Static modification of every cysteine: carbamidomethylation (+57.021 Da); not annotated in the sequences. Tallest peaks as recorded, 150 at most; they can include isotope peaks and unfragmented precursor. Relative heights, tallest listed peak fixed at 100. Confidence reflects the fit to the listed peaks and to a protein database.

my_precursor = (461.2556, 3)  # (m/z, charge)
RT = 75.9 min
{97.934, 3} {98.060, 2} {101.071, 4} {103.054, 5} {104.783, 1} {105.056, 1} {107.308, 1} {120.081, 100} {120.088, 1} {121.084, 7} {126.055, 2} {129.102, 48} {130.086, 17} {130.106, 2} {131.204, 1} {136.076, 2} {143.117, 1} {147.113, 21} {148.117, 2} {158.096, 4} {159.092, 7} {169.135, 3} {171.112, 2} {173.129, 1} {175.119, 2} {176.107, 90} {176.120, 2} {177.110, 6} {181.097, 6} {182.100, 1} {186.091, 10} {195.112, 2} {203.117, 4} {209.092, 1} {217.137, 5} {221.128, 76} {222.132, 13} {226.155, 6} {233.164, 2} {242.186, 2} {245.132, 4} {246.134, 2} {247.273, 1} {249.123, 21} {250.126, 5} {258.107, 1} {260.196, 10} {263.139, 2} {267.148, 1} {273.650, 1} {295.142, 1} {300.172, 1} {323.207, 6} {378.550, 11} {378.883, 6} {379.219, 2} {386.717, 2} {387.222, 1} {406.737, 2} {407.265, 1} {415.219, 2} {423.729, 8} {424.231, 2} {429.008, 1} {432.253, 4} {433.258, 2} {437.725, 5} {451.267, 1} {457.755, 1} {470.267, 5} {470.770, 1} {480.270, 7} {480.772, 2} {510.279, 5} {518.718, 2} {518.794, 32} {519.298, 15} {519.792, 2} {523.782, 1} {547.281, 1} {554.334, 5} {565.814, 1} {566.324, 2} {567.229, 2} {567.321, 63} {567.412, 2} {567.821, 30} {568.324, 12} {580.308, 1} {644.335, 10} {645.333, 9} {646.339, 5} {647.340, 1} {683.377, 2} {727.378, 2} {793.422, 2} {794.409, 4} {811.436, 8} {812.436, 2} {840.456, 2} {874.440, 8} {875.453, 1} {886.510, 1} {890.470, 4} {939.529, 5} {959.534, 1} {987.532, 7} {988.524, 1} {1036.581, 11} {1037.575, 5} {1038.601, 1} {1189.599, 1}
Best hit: FTPPKQEFFLK
How sure: 99%
Elemental formula: C69H100N14O16
Monoisotopic mass: 1380.7442 Da
Precursor error: +0.6 ppm
Explained intensity: 67%
Backbone bonds with an ion: 9 of 10
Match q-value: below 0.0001
Protein: PurE domain-containing protein (NEMVEDRAFT_v1g142804, A7T273)
Residues: 119-129
Order not shown by the fragments: F1-T2
Peak annotations: immonium Q (101.071), immonium F (120.081), immonium F isotope (121.084), y1-H2O (129.102), y1-NH3 (130.086), y1-H2O isotope (130.106), y1 (147.113), y1 isotope (148.117), internal PP (195.112), a2 (221.128), a2 isotope (222.132), internal PK (226.155), y2-H2O (242.186), b2 (249.123), b2 isotope (250.126), internal QE (258.107), y2 (260.196), internal FF-CO (267.148), internal FF (295.142), internal PPK (323.207), y9+++ (378.550), y9+++ isotope (378.883), y9+++ 2nd isotope (379.219), y3 (407.265), internal PPKQ (451.267), y7++ (470.267), y7++ isotope (470.770), y8-NH3++ (510.279), y8++ (518.794), y8++ isotope (519.298), y4 (554.334), y9++ (567.321), y9++ isotope (567.821), y9++ 2nd isotope (568.324), internal PPKQE (580.308), y5 (683.377), internal PPKQEF (727.378), y6-H2O (793.422), y6-NH3 (794.409), y6 (811.436), y6 isotope (812.436), y7 (939.529), y8 (1036.581)

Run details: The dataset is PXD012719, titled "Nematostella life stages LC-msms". Organism(s): Nematostella vectensis. Cleaved with trypsin. MS instrument: Q Exactive | fragmentation: HCD.